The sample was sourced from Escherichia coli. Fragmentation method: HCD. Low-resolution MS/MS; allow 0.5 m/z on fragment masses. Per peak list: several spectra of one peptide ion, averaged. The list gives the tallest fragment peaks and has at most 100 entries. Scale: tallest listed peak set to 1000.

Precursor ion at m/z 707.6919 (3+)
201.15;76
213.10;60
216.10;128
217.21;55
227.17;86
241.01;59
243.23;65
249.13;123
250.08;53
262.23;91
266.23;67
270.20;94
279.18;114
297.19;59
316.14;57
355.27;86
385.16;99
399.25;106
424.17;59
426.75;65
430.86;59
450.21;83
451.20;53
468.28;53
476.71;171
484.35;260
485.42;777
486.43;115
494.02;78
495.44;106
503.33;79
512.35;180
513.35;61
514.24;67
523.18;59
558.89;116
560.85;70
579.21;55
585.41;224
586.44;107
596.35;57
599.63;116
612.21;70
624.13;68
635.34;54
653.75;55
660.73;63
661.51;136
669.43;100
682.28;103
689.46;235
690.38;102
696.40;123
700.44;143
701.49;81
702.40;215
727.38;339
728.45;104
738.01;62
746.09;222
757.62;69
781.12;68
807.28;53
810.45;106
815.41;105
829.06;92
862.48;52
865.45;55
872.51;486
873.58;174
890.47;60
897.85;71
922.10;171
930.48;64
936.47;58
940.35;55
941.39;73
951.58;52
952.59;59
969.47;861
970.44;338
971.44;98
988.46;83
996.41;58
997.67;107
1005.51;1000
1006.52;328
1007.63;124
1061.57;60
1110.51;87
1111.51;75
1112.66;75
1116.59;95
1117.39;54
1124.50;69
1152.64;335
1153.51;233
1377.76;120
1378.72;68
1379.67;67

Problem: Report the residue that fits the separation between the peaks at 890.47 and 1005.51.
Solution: The two peaks differ by 115.04; this matches aspartate (D), residue mass 115.03.

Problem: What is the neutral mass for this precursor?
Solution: Subtract 1.00728 from the m/z and multiply the result by 3: 2120.054 Da.

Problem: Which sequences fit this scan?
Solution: RELLSQYDFPGDDTPIVR, almost certain

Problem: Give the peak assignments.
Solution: 484.35 y4, 585.41 y5, 700.44 y6, 815.41 y7, 872.51 y8, 969.47 y9, 485.42 y9^2, 1116.59 y10, 558.89 y10^2, 399.25 b3, 512.35 b4, 727.38 b6, 890.47 b7, 1005.51 b8, 503.33 b8^2, 1152.64 b9, 653.75 b11^2, 988.46 b8-17, 810.45 b14-18^2, 513.35 b4+i, 586.44 y5+i, 701.49 y6+i, 728.45 b6+i, 873.58 y8+i, 970.44 y9+i, 1006.52 b8+i, 1153.51 b9+i

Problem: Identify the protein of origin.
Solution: Elongation factor Tu 2 (tufB, P0CE48), residues 155 to 172 (other genes whose proteins hold it: 1).

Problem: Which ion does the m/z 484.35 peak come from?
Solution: For m/z 484.35, the assignment is y4: the last 4 residues (PIVR), charge 1+.

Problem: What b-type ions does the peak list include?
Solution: b3, b4, b6, b7, b8, b9 and b11.

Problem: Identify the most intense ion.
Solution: That peak, m/z 1005.51, is b8: the first 8 residues (RELLSQYD), charge 1+.